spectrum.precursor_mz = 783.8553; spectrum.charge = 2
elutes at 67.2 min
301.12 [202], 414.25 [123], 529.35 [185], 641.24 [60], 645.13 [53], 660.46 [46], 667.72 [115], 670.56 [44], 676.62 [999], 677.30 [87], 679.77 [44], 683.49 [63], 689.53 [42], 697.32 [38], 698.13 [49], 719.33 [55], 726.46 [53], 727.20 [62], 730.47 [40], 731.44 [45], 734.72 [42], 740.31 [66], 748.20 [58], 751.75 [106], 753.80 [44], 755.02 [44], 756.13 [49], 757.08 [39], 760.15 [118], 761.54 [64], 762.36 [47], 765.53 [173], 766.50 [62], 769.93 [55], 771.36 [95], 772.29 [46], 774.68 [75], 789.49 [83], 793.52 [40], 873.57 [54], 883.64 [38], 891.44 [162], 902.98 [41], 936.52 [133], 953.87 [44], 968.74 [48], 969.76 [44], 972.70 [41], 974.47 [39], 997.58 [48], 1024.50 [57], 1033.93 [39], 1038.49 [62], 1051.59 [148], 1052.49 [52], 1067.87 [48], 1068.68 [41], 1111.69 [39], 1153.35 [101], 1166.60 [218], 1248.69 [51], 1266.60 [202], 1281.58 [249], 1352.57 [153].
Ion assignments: 301.12 y3 +GPK, 414.25 y4 +I, 529.35 y5 +D, 789.49 y7 +IF, 936.52 y8 +M[Oxidation], 1051.59 y9 +D, 1166.60 y10 +D, 1281.58 y11 +D, 1352.57 y12 +A, 677.30 y12 2+, 726.46 y13 2+ +V, 891.44 b8, 1038.49 b9 +F, 1153.35 b10 +D, 1266.60 b11 +I, 760.15 b7-H2O, 1248.69 b11-H2O, 1052.49 y9 iso1
Match: DVADDDM[Oxidation]IFDIGPK (prob. 0.99)
Calculated mass: 1565.6919 Da | Share of listed intensity explained: 41% | Bonds covered: 11 of 13 | Residues the ladder does not order: G12-K14

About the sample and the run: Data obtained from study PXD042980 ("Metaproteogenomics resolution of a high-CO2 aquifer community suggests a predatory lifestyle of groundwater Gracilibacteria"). Recorded for this sample: organism: groundwater microbial community; material: filtered groundwater biomass; setting: high-CO2 cold-water geyser groundwater; extract: SDS protein extract, in-gel tryptic digest. Proteolytic enzyme: trypsin. Spectra from LTQ Orbitrap Elite, fragmentation method CID. Low-resolution MS/MS; allow 0.5 m/z on fragment masses.